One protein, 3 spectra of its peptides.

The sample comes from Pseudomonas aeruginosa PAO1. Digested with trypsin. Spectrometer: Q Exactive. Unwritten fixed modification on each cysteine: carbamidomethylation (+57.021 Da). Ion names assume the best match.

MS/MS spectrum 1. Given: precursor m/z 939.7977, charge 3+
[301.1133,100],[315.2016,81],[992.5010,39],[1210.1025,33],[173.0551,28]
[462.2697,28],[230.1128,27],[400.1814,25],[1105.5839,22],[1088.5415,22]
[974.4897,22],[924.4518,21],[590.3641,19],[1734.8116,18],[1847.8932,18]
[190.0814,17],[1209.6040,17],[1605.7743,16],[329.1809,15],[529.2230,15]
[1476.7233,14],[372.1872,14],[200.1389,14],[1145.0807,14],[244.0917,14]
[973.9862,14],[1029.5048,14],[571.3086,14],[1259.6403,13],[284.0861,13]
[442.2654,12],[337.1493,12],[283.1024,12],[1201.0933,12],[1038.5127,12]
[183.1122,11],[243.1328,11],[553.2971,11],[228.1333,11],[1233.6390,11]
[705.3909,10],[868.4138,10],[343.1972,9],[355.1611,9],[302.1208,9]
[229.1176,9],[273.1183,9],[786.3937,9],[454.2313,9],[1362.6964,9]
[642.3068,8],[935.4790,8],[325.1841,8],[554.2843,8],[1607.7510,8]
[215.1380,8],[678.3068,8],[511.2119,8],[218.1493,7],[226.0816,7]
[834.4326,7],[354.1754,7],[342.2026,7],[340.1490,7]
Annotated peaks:
| m/z | ion |
|---|---|
| 218.1493 | y2 |
| 315.2016 | y3 |
| 462.2697 | y4 |
| 590.3641 | y5 |
| 705.3909 | y6 |
| 834.4326 | y7 |
| 935.4790 | y8 |
| 992.5010 | y9 |
| 1105.5839 | y10 |
| 553.2971 | y10^2+ |
| 1233.6390 | y11 |
| 1362.6964 | y12 |
| 1476.7233 | y13 |
| 1605.7743 | y14 |
| 1734.8116 | y15 |
| 1847.8932 | y16 |
| 924.4518 | y16^2+ |
| 973.9862 | y17^2+ |
| 1088.5415 | y19^2+ |
| 1145.0807 | y20^2+ |
| 1209.6040 | y21^2+ |
| 173.0551 | b2 |
| 301.1133 | b3 |
| 400.1814 | b4 |
| 529.2230 | b5 |
| 642.3068 | b6 |
| 200.1389 | y2-H2O |
| 974.4897 | y9-H2O |
| 1029.5048 | y18-NH3^2+ |
| 1201.0933 | y21-NH3^2+ |
| 283.1024 | b3-H2O |
| 284.0861 | b3-NH3 |
| 511.2119 | b5-H2O |
| 273.1183 | a3 |
| 372.1872 | a4 |
| 215.1380 | int. LT |
| 228.1333 | int. QV |
| 229.1176 | int. VE |
| 230.1128 | int. TQ |
| 243.1328 | int. EL |
| 244.0917 | int. DQ |
| 325.1841 | int. LTQ-H2O |
| 329.1809 | int. TQV |
| 342.2026 | int. VEL |
| 343.1972 | int. LTQ |
| 442.2654 | int. LTQV |
| 1210.1025 | y21^2+ M+1 |
Likeliest peptide: GDQVELTQVLEENEQLGTEDKFPAK (99%)

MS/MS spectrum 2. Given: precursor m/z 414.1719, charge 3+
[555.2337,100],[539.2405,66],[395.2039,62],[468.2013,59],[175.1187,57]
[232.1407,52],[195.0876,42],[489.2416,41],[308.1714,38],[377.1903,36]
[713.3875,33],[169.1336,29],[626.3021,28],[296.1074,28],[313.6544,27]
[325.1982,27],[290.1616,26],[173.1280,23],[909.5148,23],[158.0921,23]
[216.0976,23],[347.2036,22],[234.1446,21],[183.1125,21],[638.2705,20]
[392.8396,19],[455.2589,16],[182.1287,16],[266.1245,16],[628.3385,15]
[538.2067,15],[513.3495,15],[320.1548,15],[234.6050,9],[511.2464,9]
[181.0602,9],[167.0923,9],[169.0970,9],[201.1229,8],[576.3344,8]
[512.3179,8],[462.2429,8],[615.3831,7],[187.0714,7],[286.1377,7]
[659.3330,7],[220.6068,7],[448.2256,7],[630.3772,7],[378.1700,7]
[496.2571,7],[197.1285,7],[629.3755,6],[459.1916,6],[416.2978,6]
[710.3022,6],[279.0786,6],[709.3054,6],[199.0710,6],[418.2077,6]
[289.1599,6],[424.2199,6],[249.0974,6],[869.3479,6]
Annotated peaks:
| m/z | ion |
|---|---|
| 175.1187 | y1 |
| 232.1407 | y2 |
| 395.2039 | y3 |
| 555.2337 | y4 |
| 195.0876 | b2 |
| 308.1714 | b3 |
| 468.2013 | b4 |
| 234.6050 | b4^2+ |
| 539.2405 | b5 |
| 158.0921 | y1-NH3 |
| 377.1903 | y3-H2O |
| 538.2067 | y4-NH3 |
| 638.2705 | y5-CH4SO |
| 709.3054 | y6-CH4SO |
| 290.1616 | b3-H2O |
| 167.0923 | a2 |
| 511.2464 | a5 |
| 392.8396 | p-CH4SO^3+ |
Likeliest peptide: HGICAM[Oxidation]CYGR (99%)

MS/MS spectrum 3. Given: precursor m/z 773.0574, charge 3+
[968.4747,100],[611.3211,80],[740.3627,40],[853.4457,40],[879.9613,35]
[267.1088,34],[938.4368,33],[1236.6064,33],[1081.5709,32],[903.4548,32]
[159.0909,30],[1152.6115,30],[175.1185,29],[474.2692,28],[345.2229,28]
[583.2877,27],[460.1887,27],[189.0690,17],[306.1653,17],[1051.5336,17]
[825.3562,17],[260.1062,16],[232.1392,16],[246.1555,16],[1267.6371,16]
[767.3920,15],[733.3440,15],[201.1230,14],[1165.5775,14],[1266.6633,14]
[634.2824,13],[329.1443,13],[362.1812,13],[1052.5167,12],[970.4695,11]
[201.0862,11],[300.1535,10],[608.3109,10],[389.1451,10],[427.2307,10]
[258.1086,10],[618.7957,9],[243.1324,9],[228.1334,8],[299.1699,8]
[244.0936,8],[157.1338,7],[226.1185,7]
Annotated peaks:
| m/z | ion |
|---|---|
| 175.1185 | y1 |
| 232.1392 | y2 |
| 345.2229 | y3 |
| 474.2692 | y4 |
| 611.3211 | y5 |
| 306.1653 | y5^2+ |
| 740.3627 | y6 |
| 853.4457 | y7 |
| 427.2307 | y7^2+ |
| 968.4747 | y8 |
| 1081.5709 | y9 |
| 1152.6115 | y10 |
| 1266.6633 | y11 |
| 879.9613 | y15^2+ |
| 189.0690 | b2 |
| 260.1062 | b3 |
| 389.1451 | b4 |
| 460.1887 | b5 |
| 825.3562 | b8 |
| 938.4368 | b9 |
| 1051.5336 | b10 |
| 1165.5775 | b11 |
| 583.2877 | b11^2+ |
| 1236.6064 | b12 |
| 618.7957 | b12^2+ |
| 362.1812 | y6-NH3^2+ |
| 767.3920 | p-NH3^3+ |
| 201.0862 | int. AE |
| 228.1334 | int. LN |
| 243.1324 | int. EL |
| 258.1086 | int. GAE |
| 267.1088 | int. HE |
| 299.1699 | int. LNA |
| 300.1535 | int. EAV |
| 329.1443 | int. GAEA |
Likeliest peptide: MGAEAVHELLNAIDLEHEIGR (99%)

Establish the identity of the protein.
DNA-directed RNA polymerase subunit beta' (rpoC, Q9HWC9).

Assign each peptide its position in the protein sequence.
MGAEAVHELLNAIDLEHEIGR (180-200), HGICAMCYGR (892-901), GDQVELTQVLEENEQLGTEDKFPAK (1277-1301).

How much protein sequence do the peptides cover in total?
56 out of 1399 residues (4%).